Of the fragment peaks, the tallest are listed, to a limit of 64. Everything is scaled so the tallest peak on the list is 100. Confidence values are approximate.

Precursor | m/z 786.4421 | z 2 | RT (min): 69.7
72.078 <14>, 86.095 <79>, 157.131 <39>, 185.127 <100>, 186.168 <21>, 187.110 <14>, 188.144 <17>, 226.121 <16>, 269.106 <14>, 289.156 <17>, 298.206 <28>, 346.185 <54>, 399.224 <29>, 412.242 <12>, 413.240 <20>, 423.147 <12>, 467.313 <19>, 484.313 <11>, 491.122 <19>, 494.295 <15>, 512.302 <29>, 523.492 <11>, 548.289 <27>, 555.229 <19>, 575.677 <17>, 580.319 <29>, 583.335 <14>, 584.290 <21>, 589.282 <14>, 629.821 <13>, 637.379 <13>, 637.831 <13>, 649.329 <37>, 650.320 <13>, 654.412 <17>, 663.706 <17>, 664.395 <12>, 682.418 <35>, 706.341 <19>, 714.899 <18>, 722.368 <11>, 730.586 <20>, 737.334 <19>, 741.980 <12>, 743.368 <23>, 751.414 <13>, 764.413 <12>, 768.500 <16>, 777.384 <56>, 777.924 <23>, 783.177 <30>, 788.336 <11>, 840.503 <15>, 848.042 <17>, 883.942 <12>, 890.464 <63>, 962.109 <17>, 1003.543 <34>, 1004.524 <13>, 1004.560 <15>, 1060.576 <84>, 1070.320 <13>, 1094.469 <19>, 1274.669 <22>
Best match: ALLDVGLIQTTTGNR (firm, 99%)
Modified residues: none
Precursor mass error: +1.1 ppm
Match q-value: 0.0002
Protein match: 60S ribosomal protein L5 (L484_020380, W9RF78)
Location: 148-162
Order not fixed by the main ion series: A1-L2, N14-R15
Peaks accounted for: Imm-V 72.078 | Imm-L/I 86.095 | a2 157.131 | b2 185.127 | y2 289.156 | y3 346.185 | b4 413.240 | a5 484.313 | b5-H2O 494.295 | b5 512.302 | y5 548.289 | y11(2+) 580.319 | y12(2+) 637.831 | y6 649.329 | b7-H2O 664.395 | b7 682.418 | y7 777.384 | parent-NH3(2+) 777.924 | y8 890.464 | y9 1003.543 | y10 1060.576 | y12 1274.669

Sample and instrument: Sample origin: Morus alba. The sample: material: suspension culture cells; extract: total protein, phenol extraction, tryptic digest; time: 24 h. Proteins were digested with trypsin. Acquired on 6550 iFunnel Q-TOF LC/MS with CID.